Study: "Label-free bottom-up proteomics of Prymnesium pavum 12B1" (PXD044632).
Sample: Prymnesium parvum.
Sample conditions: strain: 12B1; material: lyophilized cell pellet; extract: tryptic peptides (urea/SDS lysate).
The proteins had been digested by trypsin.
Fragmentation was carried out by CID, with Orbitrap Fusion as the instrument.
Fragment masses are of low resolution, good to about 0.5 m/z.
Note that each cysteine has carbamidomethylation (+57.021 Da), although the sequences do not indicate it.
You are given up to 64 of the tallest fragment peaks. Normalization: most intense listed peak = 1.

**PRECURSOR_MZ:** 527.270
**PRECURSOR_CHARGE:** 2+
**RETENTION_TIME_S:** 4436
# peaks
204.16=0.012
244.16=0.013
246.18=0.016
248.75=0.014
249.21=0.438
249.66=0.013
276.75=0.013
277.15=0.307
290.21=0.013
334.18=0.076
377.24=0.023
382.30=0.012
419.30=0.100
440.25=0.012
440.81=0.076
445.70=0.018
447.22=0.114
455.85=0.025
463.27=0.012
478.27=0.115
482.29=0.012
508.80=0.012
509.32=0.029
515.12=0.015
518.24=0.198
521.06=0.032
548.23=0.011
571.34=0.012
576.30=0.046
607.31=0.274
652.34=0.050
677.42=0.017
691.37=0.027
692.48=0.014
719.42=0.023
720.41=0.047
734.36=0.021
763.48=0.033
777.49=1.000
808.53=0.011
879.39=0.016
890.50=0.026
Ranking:
#1 YLGLETMAR | near certain
Mods: none; Molecular formula: C46H76N12O14S; Theoretical neutral mass: 1052.5325 Da; Explained intensity: 83%; Bonds covered: 7 of 8; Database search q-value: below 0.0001; Protein match: AP-2 complex subunit alpha (AB1Y20_018415, A0AB34JRK4); Protein positions: 337-345; Stretches of unproven order: A8-R9
Interpreted peaks:
246.18  y2
377.24  y3
478.27  y4
607.31  y5
720.41  y6
777.49  y7
890.50  y8
277.15  b2
334.18  b3
447.22  b4
576.30  b5
677.42  b6
249.21  a2
419.30  a4
518.24  precursor-H2O²⁺